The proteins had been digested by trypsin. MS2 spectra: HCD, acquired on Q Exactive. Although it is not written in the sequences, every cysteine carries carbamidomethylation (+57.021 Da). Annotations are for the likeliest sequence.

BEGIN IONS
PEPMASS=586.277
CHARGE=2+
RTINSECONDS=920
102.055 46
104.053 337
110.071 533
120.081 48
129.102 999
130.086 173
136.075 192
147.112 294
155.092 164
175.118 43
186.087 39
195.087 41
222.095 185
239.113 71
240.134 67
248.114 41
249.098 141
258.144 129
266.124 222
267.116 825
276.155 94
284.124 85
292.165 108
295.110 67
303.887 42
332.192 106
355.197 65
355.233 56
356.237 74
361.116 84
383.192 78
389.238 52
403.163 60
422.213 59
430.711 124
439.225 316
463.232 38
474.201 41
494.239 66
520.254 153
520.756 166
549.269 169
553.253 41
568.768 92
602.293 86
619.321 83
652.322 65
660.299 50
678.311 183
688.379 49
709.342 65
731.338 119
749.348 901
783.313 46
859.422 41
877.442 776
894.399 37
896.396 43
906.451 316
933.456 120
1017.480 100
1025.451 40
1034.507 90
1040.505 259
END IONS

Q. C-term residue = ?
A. That is lysine (K).

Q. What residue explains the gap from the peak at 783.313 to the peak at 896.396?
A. The difference is 113.083, which corresponds to leucine or isoleucine (L/I), residue mass 113.084.

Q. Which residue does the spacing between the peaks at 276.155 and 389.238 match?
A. Delta = 113.083; match: leucine or isoleucine (L/I) (residue mass 113.084).

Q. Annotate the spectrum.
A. y1 +K 147.112 | y2 +E 276.155 | y3 +L 389.238 | y4 +C 549.269 | y5 +E 678.311 | y6 +A 749.348 | y7 +K 877.442 | y7^2 439.225 | y8 +Y 1040.505 | y8^2 520.756 | b2 +MY 295.110 | b4 +KA 494.239 | b6 +EC 783.313 | b7 +L 896.396 | y1-H2O 129.102 | y1-NH3 130.086 | y2-H2O 258.144 | y5-H2O 660.299 | y6-H2O 731.338 | y7-NH3^2 430.711 | b4-NH3^2 239.113 | a2 267.116 | int YK 292.165 | int AEC 361.116 | int ECL 403.163 | int AECL 474.201 | imm(E) 102.055 | imm(M) 104.053 | imm(Y) 136.075

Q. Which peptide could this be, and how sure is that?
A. MYKAECLEK
Probability: 99%